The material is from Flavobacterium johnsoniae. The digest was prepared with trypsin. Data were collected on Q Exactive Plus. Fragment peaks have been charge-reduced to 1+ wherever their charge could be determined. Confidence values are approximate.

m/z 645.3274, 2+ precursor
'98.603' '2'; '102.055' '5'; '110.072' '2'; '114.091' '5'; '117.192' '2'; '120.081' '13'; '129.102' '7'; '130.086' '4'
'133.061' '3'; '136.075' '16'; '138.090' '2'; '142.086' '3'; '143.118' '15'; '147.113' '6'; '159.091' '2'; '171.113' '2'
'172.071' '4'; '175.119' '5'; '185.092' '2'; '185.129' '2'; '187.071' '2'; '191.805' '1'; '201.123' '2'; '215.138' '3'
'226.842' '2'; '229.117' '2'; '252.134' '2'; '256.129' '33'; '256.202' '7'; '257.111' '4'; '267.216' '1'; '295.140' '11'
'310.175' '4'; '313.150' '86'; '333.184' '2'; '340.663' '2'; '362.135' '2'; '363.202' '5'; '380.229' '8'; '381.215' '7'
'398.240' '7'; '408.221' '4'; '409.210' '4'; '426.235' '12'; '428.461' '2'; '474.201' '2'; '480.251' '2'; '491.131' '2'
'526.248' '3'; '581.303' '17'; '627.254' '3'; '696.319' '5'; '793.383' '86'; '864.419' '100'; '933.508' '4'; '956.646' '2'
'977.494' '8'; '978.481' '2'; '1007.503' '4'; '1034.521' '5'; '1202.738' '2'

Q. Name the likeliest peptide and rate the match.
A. (+27.99)-INGIAPDTFGTR - probable

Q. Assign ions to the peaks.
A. 114.09 a1; 120.08 imm. F; 142.09 b1; 143.12 GI-CO internal; 171.11 GI internal; 172.07 NG internal; 175.12 y1; 185.13 IA internal; 256.13 b2; 295.14 b3-H2O; 313.15 b3; 333.18 y3; 398.24 a4; 408.22 b4-H2O; 409.21 b4-NH3; 426.24 b4; 480.25 y4; 581.30 y5; 696.32 y6; 793.38 y7; 864.42 y8; 977.49 y9; 1034.52 y10